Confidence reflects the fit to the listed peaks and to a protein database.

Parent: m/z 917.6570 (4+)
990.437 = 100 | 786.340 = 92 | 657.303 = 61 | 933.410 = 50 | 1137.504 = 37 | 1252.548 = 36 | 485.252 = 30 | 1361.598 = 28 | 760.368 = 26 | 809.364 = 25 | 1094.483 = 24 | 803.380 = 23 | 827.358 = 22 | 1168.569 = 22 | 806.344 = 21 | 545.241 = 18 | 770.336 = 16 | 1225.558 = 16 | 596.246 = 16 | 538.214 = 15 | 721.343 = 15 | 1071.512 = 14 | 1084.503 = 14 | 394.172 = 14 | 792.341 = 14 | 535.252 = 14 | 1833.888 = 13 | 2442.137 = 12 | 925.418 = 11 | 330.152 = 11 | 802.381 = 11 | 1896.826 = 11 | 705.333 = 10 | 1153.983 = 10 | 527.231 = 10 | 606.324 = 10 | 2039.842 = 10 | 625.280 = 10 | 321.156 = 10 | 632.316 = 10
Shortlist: {"GSQGSQGPAGPP(+15.99)GPP(+15.99)GPP(+15.99)GPP(+15.99)GVSGGGYDFGFEGDFYR": "long shot"}
Observed mass: 3666.599 Da
Peaks accounted for:
ion	m/z
y3	485.252
y5	657.303
y6	786.340
y7	933.410
y8	990.437
y9	1137.504
y10	1252.548
y19	2039.842
y22(2+)	1153.983
b6	545.241
b9	770.336
b10	827.358
b13	1094.483
b16	1361.598
y2-NH3	321.156
b6-H2O	527.231
b10-H2O	809.364
int PP(+15.99)GPP(+15.99)G	535.252

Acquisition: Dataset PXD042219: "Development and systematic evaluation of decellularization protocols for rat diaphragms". Material from Rattus norvegicus was analysed. The study compares decellularization protocols for rat diaphragms using 1% or 0.1% sodium dodecyl sulfate or 4% sodium deoxycholate, applied by orbital shaking or retrograde perfusion through the vena cava. Decellularized matrices were assessed by DNA quantification, biomechanics, histology, electron microscopy and proteomics. The sample was digested using trypsin. Spectrometer: impact II.